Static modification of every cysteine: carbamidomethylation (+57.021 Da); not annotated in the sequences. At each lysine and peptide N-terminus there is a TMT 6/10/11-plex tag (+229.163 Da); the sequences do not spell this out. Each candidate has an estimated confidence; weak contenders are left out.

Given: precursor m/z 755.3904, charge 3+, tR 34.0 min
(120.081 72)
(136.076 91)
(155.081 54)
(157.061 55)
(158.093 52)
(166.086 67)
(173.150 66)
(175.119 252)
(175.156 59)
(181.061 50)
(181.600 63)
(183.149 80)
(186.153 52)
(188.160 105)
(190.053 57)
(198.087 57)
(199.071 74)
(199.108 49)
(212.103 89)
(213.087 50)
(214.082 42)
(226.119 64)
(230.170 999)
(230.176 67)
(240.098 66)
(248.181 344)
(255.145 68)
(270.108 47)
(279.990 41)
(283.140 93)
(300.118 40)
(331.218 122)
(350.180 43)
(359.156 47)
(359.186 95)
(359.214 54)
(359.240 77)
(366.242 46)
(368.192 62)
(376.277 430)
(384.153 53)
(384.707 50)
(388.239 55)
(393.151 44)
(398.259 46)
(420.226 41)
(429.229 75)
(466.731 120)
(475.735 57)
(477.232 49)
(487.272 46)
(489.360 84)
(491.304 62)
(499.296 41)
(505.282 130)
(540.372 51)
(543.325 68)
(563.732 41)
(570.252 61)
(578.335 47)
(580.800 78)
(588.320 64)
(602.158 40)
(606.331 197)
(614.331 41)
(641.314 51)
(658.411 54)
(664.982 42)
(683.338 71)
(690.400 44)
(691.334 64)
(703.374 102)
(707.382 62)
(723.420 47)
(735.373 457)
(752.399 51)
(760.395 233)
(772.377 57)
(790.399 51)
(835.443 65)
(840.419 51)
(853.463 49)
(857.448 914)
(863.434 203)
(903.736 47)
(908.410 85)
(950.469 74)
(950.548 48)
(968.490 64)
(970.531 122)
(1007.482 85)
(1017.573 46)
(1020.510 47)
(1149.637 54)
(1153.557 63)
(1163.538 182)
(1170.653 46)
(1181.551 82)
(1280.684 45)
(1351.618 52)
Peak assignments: y1 at 175.119; y3 at 359.240; y7 at 703.374; y8 at 760.395; y9 at 857.448; y9 2+ at 429.229; y10 at 970.531; y12 at 1170.653; b1 at 331.218; b3 at 505.282; b4 at 606.331; b5 at 735.373; b6 at 863.434; b7 at 950.469; b8 at 1007.482; b10 at 1181.551; y1-NH3 at 158.093; y9-NH3 at 840.419; y9-H2O 2+ at 420.226; b3-H2O at 487.272; b4-H2O at 588.320; b10-H2O at 1163.538; a4 at 578.335; a5 at 707.382; a10 at 1153.557; internal PGG at 212.103; internal PGGA at 283.140; internal TEQ at 359.156; whole tag at 230.170
Possible identities:
- TSSTEQSGSSLLPGGASEALR [very high, 99%]
Modified residues: only the fixed ones; Formula: C90[13C]4H159N26[15N]O37; Monoisotopic mass: 2263.1495 Da; Intensity explained: 51%; Backbone bonds with an ion: 15 of 20; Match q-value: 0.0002; Protein match: A-kinase anchor protein 13 (Akap13, F1M3G7); Order not fixed by the main ion series: G15-E18, A19-L20

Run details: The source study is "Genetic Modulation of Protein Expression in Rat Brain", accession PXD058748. Sample source (organism): Rattus norvegicus. Recorded for this sample: material: whole brain. Enzymatic digestion was performed using trypsin. For these measurements the instrument was Orbitrap Fusion and fragmentation was done by HCD.